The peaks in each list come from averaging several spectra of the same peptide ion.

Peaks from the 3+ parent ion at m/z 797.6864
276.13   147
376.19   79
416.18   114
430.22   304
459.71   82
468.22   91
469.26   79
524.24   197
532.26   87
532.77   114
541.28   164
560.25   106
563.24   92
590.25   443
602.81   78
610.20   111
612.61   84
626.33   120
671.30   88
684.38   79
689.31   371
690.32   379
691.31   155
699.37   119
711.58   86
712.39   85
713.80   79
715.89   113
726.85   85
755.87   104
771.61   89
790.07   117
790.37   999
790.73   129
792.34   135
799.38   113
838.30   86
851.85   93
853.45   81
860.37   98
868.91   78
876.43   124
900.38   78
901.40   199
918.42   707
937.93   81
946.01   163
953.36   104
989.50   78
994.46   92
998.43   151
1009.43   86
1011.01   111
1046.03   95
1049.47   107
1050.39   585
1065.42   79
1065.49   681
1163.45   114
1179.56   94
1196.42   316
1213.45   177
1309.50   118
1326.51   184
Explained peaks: 430.22 y(4), 590.25 y(5) +C[Carbamidomethyl], 689.31 y(6) +V, 790.37 y(7) +T, 918.42 y(8) +Q, 459.71 y(8) 2+, 1065.49 y(9) +F, 691.31 b(6), 1050.39 b(9) +EDD, 1213.45 b(10) +Y, 1326.51 b(11) +I, 671.30 y(6)-H2O, 901.40 y(8)-NH3, 524.24 y(9)-H2O 2+, 1196.42 b(10)-NH3, 1309.50 b(11)-NH3, 276.13 internal FQ
ID: FNLNDSEDDYIFQTVC[Carbamidomethyl]PGEK (prob. 0.90)
Formula: C104H151N25O38S | Share of listed intensity explained: 53% | Bonds covered: 9 of 19

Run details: Origin (species): Zea mays. Fragmentation type: CID.